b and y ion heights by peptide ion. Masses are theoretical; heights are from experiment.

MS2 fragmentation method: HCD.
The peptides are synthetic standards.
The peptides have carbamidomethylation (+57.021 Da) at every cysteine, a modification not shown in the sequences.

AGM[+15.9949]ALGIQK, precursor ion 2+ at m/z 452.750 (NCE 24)
129.07 9 <b2>
147.11 24 <y1>
275.17 22 <y2>
276.10 45 <b3>
347.14 22 <b4>
388.26 4 <y3>
388.72 63 <y7++>
417.23 32 <y8++>
445.28 71 <y4>
460.22 18 <b5>
517.24 6 <b6>
558.36 50 <y5>
629.40 100 <y6>
758.39 10 <b8>
776.43 16 <y7>
833.45 13 <y8>

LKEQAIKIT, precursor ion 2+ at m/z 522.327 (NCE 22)
120.07 23 <y1>
233.15 27 <y2>
242.19 20 <b2>
361.24 13 <y3>
371.23 8 <b3>
406.26 8 <b7++>
462.80 100 <b8++>
465.78 9 <y8++>
474.33 4 <y4>
545.37 7 <y5>
570.32 5 <b5>
673.42 7 <y6>
683.41 25 <b6>
802.47 36 <y7>
811.50 29 <b7>
924.59 4 <b8>

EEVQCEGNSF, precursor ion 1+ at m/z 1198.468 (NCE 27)
253.12 7 <y2>
259.09 41 <b2>
358.16 30 <b3>
367.16 9 <y3>
424.18 9 <y4>
486.22 43 <b4>
553.23 16 <y5>
646.25 59 <b5>
713.26 100 <y6>
775.29 61 <b6>
832.31 27 <b7>
841.31 49 <y7>
940.38 16 <y8>
946.36 27 <b8>
1033.39 47 <b9>

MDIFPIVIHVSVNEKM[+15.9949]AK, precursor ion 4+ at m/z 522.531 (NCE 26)
147.11 1 <y1>
218.15 1 <y2>
247.07 28 <b2>
360.16 12 <b3>
365.19 1 <y3>
386.87 2 <y10+++>
418.22 1 <y7++>
424.56 1 <y11+++>
457.59 1 <y12+++>
461.74 2 <y8++>
493.28 2 <y4>
495.28 3 <y13+++>
507.23 2 <b4>
511.27 5 <y9++>
527.63 100 <y14+++>
576.66 49 <y15+++>
579.80 9 <y10++>
614.35 2 <y16+++>
622.32 1 <y5>
636.34 9 <y11++>
652.69 2 <y17+++>
685.88 17 <y12++>
717.36 1 <b6>
733.40 1 <b13++>
736.37 2 <y6>
742.42 11 <y13++>
790.95 56 <y14++>
816.43 1 <b7>
835.43 1 <y7>
864.48 13 <y15++>
922.47 4 <y8>
1021.53 2 <y9>
1158.59 1 <y10>

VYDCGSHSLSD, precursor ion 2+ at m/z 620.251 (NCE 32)
134.04 15 <y1>
221.08 50 <y2>
263.14 41 <b2>
334.16 1 <y3>
378.17 18 <b3>
410.16 2 <b7++>
421.19 1 <y4>
431.67 3 <y8++>
453.67 6 <b8++>
489.19 1 <y9++>
510.22 1 <b9++>
538.20 1 <b4>
553.73 1 <b10++>
558.25 23 <y5>
570.72 4 <y10++>
645.28 6 <y6>
682.25 1 <b6>
702.31 20 <y7>
819.31 5 <b7>
862.34 40 <y8>
906.34 12 <b8>
977.36 100 <y9>
1019.43 7 <b9>
1106.46 1 <b10>
1140.43 38 <y10>

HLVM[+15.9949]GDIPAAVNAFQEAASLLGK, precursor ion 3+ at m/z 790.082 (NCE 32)
147.11 5 <y1>
204.13 30 <y2>
251.15 12 <b2>
317.22 19 <y3>
335.15 4 <b6++>
350.22 5 <b3>
391.70 7 <b7++>
430.30 8 <y4>
440.22 24 <b8++>
458.76 1 <y9++>
475.74 23 <b9++>
497.25 5 <b4>
511.26 24 <b10++>
517.33 20 <y5>
554.28 1 <b5>
560.79 8 <b11++>
588.37 13 <y6>
617.82 3 <b12++>
653.33 35 <b13++>
659.41 21 <y7>
669.30 24 <b6>
726.87 2 <b14++>
782.39 100 <b7>
788.45 29 <y8>
793.93 3 <y16++>
855.42 3 <b16++>
879.44 1 <b8>
916.51 25 <y9>
950.48 23 <b9>
1021.51 47 <b10>
1063.58 32 <y10>
1120.58 14 <b11>
1134.62 13 <y11>
1234.62 3 <b12>
1248.66 20 <y12>
1305.66 4 <b13>
1347.73 4 <y13>
1418.76 2 <y14>
1452.73 3 <b14>
1586.85 1 <y16>

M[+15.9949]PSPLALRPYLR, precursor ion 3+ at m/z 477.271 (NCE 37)
175.12 46 <y1>
245.10 15 <b2>
274.66 6 <y4++>
288.20 3 <y2>
332.13 3 <b3>
352.71 5 <y5++>
409.26 22 <y6++>
444.77 64 <y7++>
451.27 4 <y3>
501.32 38 <y8++>
548.32 59 <y4>
549.84 100 <y9++>
593.36 57 <y10++>
641.89 59 <y11++>
704.42 2 <y5>

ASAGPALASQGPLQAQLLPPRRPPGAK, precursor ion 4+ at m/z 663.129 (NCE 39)
147.11 31 <y1>
159.08 35 <b2>
230.11 4 <b3>
275.17 2 <y3>
287.14 16 <b4>
313.19 16 <y6++>
372.22 4 <y4>
384.19 8 <b5>
439.77 4 <y8++>
455.22 12 <b6>
469.28 21 <y5>
488.30 29 <y9++>
544.84 9 <y10++>
568.31 23 <b7>
580.35 3 <y16+++>
601.38 21 <y11++>
639.35 9 <b8>
665.41 24 <y12++>
700.93 100 <y13++>
764.96 75 <y14++>
807.47 3 <y24+++>
821.50 35 <y15++>
854.44 4 <b10>
870.03 54 <y16++>
898.54 71 <y17++>
911.46 8 <b11>
962.57 12 <y18++>
975.58 9 <y9>
1006.08 24 <y19++>
1041.60 20 <y20++>
1098.14 4 <y21++>

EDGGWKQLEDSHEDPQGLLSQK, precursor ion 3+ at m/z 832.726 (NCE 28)
147.11 23 <y1>
275.17 17 <y2>
362.20 31 <y3>
475.29 19 <y4>
545.20 13 <b5>
626.32 10 <y11++>
645.39 11 <y6>
669.84 65 <y12++>
691.80 32 <b12++>
727.35 10 <y13++>
756.32 24 <b13++>
791.87 15 <y14++>
813.84 95 <b14++>
848.41 15 <y15++>
870.50 100 <y8>
912.44 24 <y16++>
914.44 14 <b8>
976.49 25 <y17++>
985.53 39 <y9>
1011.45 23 <b18++>
1114.57 25 <y10>
1126.55 11 <y20++>
1158.51 24 <b10>

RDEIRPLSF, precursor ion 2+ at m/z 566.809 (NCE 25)
253.12 22 <y2>
272.14 34 <b2>
335.69 18 <b5++>
401.18 100 <b3>
463.26 56 <y4>
484.27 42 <b8++>
670.36 39 <b5>
732.44 82 <y6>
861.48 49 <y7>
976.51 32 <y8>

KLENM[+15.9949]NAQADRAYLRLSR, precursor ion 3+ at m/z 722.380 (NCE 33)
175.12 68 <y1>
242.19 32 <b2>
262.15 8 <y2>
371.23 22 <b3>
375.24 8 <y3>
439.76 22 <y7++>
517.81 100 <y8++>
566.26 7 <b10++>
610.85 5 <y10++>
674.88 11 <y11++>
710.39 14 <y12++>
767.42 21 <y13++>
840.93 6 <y14++>
878.52 10 <y7>
897.96 13 <y15++>
962.48 25 <y16++>
1019.02 64 <y17++>